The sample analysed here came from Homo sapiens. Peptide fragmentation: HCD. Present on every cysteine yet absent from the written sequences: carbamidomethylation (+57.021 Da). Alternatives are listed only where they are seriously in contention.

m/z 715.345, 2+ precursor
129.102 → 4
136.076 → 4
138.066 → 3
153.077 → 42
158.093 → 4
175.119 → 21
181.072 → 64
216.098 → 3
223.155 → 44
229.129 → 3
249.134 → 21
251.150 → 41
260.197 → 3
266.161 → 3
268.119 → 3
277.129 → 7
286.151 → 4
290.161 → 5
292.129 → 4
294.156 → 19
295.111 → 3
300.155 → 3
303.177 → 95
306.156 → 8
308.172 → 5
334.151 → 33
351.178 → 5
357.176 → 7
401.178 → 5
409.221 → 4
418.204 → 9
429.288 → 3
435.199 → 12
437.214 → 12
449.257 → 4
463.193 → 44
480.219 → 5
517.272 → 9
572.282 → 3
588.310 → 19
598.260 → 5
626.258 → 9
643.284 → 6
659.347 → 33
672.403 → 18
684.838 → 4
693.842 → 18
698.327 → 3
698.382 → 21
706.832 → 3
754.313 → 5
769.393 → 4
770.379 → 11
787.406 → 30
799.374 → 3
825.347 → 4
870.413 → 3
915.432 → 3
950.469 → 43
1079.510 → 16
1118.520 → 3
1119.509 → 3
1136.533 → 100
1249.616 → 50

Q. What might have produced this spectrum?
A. (carb)-HLGEYQAAVDGAR
Assignment confidence: confident

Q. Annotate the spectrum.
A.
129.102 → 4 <?>
136.076 → 4 <immonium Y>
138.066 → 3 <?>
153.077 → 42 <a1>
158.093 → 4 <y1-17>
175.119 → 21 <y1>
181.072 → 64 <b1>
216.098 → 3 <?>
223.155 → 44 <?>
229.129 → 3 <y2-17>
249.134 → 21 <?>
251.150 → 41 <?>
260.197 → 3 <?>
266.161 → 3 <a2>
268.119 → 3 <?>
277.129 → 7 <?>
286.151 → 4 <y3-17>
290.161 → 5 <?>
292.129 → 4 <int YQ>
294.156 → 19 <b2>
295.111 → 3 <?>
300.155 → 3 <int LGE>
303.177 → 95 <y3>
306.156 → 8 <?>
308.172 → 5 <?>
334.151 → 33 <?>
351.178 → 5 <b3>
357.176 → 7 <int AAVD>
401.178 → 5 <y4-17>
409.221 → 4 <?>
418.204 → 9 <y4>
429.288 → 3 <?>
435.199 → 12 <?>
437.214 → 12 <?>
449.257 → 4 <?>
463.193 → 44 <?>
480.219 → 5 <b4>
517.272 → 9 <y5>
572.282 → 3 <?>
588.310 → 19 <y6>
598.260 → 5 <?>
626.258 → 9 <?>
643.284 → 6 <b5>
659.347 → 33 <y7>
672.403 → 18 <?>
684.838 → 4 <?>
693.842 → 18 <?>
698.327 → 3 <?>
698.382 → 21 <?>
706.832 → 3 <parent-17(2+)>
754.313 → 5 <b6-17>
769.393 → 4 <y8-18>
770.379 → 11 <y8-17>
787.406 → 30 <y8>
799.374 → 3 <?>
825.347 → 4 <b7-17>
870.413 → 3 <?>
915.432 → 3 <?>
950.469 → 43 <y9>
1079.510 → 16 <y10>
1118.520 → 3 <y11-18>
1119.509 → 3 <y11-17>
1136.533 → 100 <y11>
1249.616 → 50 <y12>

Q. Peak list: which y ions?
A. y1, y3, y4, y5, y6, y7, y8, y9, y10, y11 and y12.

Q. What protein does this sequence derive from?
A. Clathrin heavy chain 1 (CLTC, Q00610), residues 1233 to 1245.